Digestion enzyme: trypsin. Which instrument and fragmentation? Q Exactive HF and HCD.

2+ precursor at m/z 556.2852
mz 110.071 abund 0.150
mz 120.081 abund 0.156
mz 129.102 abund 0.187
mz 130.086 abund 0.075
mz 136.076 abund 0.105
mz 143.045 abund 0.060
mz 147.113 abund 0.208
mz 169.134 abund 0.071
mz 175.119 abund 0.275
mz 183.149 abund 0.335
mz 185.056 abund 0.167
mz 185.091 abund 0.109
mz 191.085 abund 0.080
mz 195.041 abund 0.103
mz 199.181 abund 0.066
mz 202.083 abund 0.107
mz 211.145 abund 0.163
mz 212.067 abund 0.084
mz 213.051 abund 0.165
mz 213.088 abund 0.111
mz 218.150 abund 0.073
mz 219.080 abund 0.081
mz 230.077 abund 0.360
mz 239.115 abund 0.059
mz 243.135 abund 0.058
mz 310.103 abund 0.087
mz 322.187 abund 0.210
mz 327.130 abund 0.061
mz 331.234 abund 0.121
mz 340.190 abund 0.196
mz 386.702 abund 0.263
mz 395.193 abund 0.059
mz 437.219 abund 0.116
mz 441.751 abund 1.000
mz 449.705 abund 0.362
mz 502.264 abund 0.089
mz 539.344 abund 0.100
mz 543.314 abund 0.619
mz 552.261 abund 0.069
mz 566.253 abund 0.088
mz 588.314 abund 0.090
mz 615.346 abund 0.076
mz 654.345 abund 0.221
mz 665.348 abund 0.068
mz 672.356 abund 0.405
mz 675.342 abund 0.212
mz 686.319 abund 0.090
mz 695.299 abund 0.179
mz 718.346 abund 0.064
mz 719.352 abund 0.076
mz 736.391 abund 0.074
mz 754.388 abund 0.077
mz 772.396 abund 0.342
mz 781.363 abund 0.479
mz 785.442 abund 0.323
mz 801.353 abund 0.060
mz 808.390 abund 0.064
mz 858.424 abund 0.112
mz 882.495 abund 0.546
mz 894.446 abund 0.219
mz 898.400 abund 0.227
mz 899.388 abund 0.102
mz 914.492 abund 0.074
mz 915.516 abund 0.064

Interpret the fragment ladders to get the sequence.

Precursor record: m/z 556.2852 | charge 2+ | neutral mass 1110.556 Da.

y ladder, starting at 19.018 for water plus a proton, read from the C-terminus:
y1 147.113: +128.095 = K
y2 218.150: +71.037 = A
y3 331.234: +113.084 = L/I
y5 543.314: +212.080 = a gap that could be D + P
y6 672.356: +129.042 = E
y7 785.442: +113.086 = L/I
y8 882.495: +97.053 = P
Interval from the last y ion to the full peptide (MH+): 229.07 = a gap that could be D + N

b series, reading in from the N-terminus, initial value a proton (1.007):
b2 230.077: +229.070 = a gap that could be D + N
b3 327.130: +97.053 = P

Partial sequence: <gap 229.070>PLE<gap 212.080>LAK. Any L could be I.

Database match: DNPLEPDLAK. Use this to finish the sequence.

Gap 229.070 -> DN (229.070)
Gap 212.080 -> PD (212.080)
Whole peptide: calculated 1110.556 Da, measured 1110.556.

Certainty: very high, 99%
Explained peaks: 147.113 [y1+ +K]; 218.150 [y2+ +A]; 331.234 [y3+ +L]; 543.314 [y5+ +PD]; 672.356 [y6+ +E]; 785.442 [y7+ +L]; 882.495 [y8+ +P]; 441.751 [y8++]; 230.077 [b2+ +DN]; 327.130 [b3+ +P]; 129.102 [y1-H2O+]; 130.086 [y1-NH3+]; 654.345 [y6-H2O+]; 212.067 [b2-H2O+]; 213.051 [b2-NH3+]; 310.103 [b3-NH3+]; 202.083 [a2+]; 183.149 [int. PL-CO]; 185.091 [int. PD-CO]; 211.145 [int. PL]; 213.088 [int. PD]; 243.135 [int. LE]; 340.190 [int. PLE]; 665.348 [int. PLEPDL]